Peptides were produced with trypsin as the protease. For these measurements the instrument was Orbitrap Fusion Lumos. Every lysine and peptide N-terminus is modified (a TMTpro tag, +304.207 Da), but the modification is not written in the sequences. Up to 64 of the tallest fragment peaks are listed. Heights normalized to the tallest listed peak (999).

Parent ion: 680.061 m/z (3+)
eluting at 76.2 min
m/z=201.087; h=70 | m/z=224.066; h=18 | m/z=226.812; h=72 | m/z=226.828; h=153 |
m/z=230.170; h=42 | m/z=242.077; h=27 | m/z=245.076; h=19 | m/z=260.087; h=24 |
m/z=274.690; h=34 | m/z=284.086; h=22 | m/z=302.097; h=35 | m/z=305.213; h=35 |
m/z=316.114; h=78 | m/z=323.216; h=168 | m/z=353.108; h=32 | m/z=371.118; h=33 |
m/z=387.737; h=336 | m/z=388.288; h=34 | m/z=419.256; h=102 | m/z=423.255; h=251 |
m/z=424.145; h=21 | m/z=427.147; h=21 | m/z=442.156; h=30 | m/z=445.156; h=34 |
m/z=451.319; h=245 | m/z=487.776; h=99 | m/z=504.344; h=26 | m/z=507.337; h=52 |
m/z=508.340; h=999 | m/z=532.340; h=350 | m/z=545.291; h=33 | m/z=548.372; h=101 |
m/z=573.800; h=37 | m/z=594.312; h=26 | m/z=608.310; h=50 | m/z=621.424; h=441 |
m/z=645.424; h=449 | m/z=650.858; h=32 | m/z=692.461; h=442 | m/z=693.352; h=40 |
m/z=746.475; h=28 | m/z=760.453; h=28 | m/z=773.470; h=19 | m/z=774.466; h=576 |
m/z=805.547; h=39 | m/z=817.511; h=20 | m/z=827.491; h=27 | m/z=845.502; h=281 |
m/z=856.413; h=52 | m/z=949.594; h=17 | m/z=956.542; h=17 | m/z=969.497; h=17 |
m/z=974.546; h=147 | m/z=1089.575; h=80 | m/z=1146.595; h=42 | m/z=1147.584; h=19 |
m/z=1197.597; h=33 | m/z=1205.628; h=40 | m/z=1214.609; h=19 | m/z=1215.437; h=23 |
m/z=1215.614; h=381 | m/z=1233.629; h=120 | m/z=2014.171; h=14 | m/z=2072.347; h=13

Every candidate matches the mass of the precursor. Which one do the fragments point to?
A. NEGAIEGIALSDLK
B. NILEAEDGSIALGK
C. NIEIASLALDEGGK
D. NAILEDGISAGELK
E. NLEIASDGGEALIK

NILEAEDGSIALGK, choice B.

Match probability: 99%
Annotated peaks: y2 508.340, b4 774.466, b3 645.424, y4 692.461, y3 621.424, b9-H2O 1215.614, b2 532.340, b5 845.502, y1 451.319, b6 974.546, b9 1233.629, b1 419.256, b7 1089.575, int. AED 316.114, int. EA 201.087, b8 1146.595, a9 1205.628, y5 805.547, intact tag 305.213, int. EDG 302.097, int. EAED 445.156, a4 746.475, int. DGS-H2O 242.077, b5-H2O 827.491, a2 504.344, int. DGS 260.087, int. EDG-H2O 284.086, a5 817.511, int. ED 245.076, b6-H2O 956.542, y7 949.594